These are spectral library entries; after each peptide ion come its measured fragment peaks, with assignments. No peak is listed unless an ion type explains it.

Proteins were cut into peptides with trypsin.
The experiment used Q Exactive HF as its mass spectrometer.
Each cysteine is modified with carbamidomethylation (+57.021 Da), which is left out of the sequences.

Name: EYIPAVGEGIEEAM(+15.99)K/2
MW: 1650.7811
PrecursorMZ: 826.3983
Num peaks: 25
129.102 23 y1-18
130.086 7 y1-17
136.076 32 Imm-Y
141.102 27 int PA-28
143.118 7 int AV-28
147.112 8 y1
169.097 53 int PA
171.114 7 int AV
228.133 6 int AVG
265.118 100 a2
268.165 21 int PAV
275.102 13 b2-18
293.113 57 b2
294.148 6 y2
365.182 9 y3
494.224 6 y4
623.264 7 y5
623.794 12 y12^2
753.363 6 y14-17^2
793.376 9 y7
979.435 28 y9
1078.491 11 y10
1085.538 6 y11-64
1149.533 8 y11
1246.592 34 y12
Conf.: 0.99

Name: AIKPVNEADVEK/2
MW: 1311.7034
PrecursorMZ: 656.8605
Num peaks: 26
102.055 3 Imm-E
129.102 100 y1-18
130.086 6 y1-17
147.112 13 y1
157.133 15 a2
185.129 1 b2
258.144 4 y2-18
276.155 2 y2
286.140 1 int ADV
311.170 3 int PVN
375.222 4 y3
430.156 3 int NEAD
440.215 4 int PVNE
490.247 3 y4
500.749 4 y9^2
511.249 4 int PVNEA
555.790 1 y10-18^2
561.288 4 y5
564.796 5 y10^2
626.278 11 int PVNEAD
690.329 1 y6
804.375 6 y7
903.439 3 y8
982.482 3 y9-18
1000.492 28 y9
1128.583 2 y10
Conf.: 0.99

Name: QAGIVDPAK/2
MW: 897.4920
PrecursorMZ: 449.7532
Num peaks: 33
70.066 36 Imm-P
72.082 24 Imm-V
84.045 17 Imm-Q-17
84.081 27 Imm-K-17
86.097 94 Imm-L/I
88.040 4 Imm-D
101.071 14 a1
129.102 34 y1-18
130.086 21 y1-17
141.102 7 int PA-28
143.118 39 int GI-28
147.113 40 y1
169.097 13 int PA
171.111 7 int GI
172.108 13 a2
182.093 13 b2-18
183.077 13 b2-17
200.103 7 b2
200.140 6 y2-18
213.087 2 int DP
218.150 14 y2
239.114 7 b3-18
240.097 2 b3-17
284.124 2 int DPA
297.192 4 y3-18
315.203 100 y3
352.198 12 b4-18
353.184 5 b4-17
430.229 13 y4
440.746 5 precursor-18^2
529.299 22 y5
566.293 24 b6-18
699.404 9 y7
Conf.: 0.99

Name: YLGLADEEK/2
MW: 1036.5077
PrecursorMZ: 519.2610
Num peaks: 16
84.045 13 Imm-E-18
84.081 17 Imm-K-17
86.097 92 Imm-L/I
102.055 8 Imm-E
129.102 28 y1-18
130.086 17 y1-17
136.076 100 Imm-Y
147.113 21 y1
242.150 8 int GLA
249.159 44 a2
258.144 9 y2-18
276.154 6 y2
277.155 7 b2
387.185 5 y3-18
591.261 5 y5
761.364 16 y7
Conf.: 0.95

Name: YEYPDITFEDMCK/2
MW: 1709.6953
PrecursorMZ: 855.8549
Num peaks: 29
120.081 3 Imm-F
129.102 4 y1-18
130.086 2 y1-17
133.043 3 Imm-C(cam)
136.076 100 Imm-Y
147.113 7 y1
185.092 7 int PD-28
213.087 33 int PD
215.139 2 int IT
249.122 2 int TF
265.118 84 a2
292.076 2 int MC
293.113 89 b2
307.143 22 y2
326.171 16 int PDI
376.151 9 int YPD
392.147 3 int FED
427.221 4 int PDIT
438.183 15 y3
493.195 3 int TFED
553.212 13 y4
628.272 8 y10^2
682.250 14 y5
709.794 3 y11^2
829.318 22 y6
930.364 32 y7
1043.458 16 y8
1158.487 14 b9
1255.533 40 y10
Conf.: 0.99

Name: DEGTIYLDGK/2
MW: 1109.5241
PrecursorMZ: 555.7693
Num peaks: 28
84.045 15 Imm-E-18
84.081 19 Imm-K-17
86.097 100 Imm-L/I
88.040 8 a1
102.055 14 Imm-E
129.102 32 y1-18
130.086 11 y1-17
131.082 5 int GT-28
136.076 58 Imm-Y
147.112 23 y1
159.076 5 int GT
186.124 4 y2-18
187.143 6 int TI-28
197.128 5 int TI-18
201.123 15 int LD-28
204.134 20 y2
215.139 9 int TI
217.081 35 a2
229.118 5 int LD
245.076 17 b2
249.159 7 int IY-28
277.154 5 int IY
319.161 17 y3
385.134 5 b4-18
432.244 10 y4
595.308 14 y5
708.392 5 y6
866.457 8 y8
Conf.: 0.99